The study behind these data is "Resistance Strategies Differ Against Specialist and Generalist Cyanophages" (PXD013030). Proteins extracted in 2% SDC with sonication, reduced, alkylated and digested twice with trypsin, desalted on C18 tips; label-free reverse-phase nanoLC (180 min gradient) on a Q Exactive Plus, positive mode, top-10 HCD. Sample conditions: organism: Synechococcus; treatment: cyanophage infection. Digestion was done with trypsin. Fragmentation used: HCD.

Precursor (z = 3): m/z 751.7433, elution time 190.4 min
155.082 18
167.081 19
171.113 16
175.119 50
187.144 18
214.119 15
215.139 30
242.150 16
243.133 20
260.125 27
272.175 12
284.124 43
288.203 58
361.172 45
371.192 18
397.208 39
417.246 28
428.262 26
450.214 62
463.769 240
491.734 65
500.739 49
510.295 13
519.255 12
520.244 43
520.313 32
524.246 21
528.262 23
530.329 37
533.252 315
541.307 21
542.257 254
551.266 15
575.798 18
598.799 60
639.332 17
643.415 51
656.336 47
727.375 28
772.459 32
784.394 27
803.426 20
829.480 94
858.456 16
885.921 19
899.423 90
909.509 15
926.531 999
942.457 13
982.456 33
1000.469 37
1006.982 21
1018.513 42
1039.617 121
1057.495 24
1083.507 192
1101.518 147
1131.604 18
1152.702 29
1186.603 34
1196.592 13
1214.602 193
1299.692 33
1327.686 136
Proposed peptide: (cam)-VRVEDAGDTTLLPGELIELR
Confidence in the match: 0.55
Lower-ranked matches: VRVE(cam)DAGDTTLLPGELIELR 0.10
The site of the modification is ambiguous.
Neutral mass: 2252.208 Da
Identified fragments for the leading candidate: [(155.082, "internal PG"), (175.119, "y1"), (187.144, "internal TL-28"), (215.139, "internal TL"), (243.133, "internal EL"), (284.124, "internal PGE"), (288.203, "y2"), (397.208, "internal LPGE"), (417.246, "y3"), (450.214, "b8(2+)"), (463.769, "y8(2+)"), (491.734, "b9-18(2+)"), (500.739, "b9(2+)"), (510.295, "internal PGELI"), (520.313, "y9(2+)"), (530.329, "y4"), (541.307, "b4"), (542.257, "b10-18(2+)"), (551.266, "b10(2+)"), (598.799, "b11-18(2+)"), (639.332, "internal PGELIE"), (643.415, "y5"), (656.336, "b5"), (727.375, "b6"), (772.459, "y6"), (784.394, "b7"), (829.480, "y7"), (899.423, "b8"), (909.509, "y8-17"), (926.531, "y8"), (982.456, "b9-18"), (1000.469, "b9"), (1039.617, "y9"), (1083.507, "b10-18"), (1101.518, "b10"), (1152.702, "y10"), (1186.603, "a11"), (1196.592, "b11-18"), (1214.602, "b11"), (1299.692, "a12"), (1327.686, "b12")]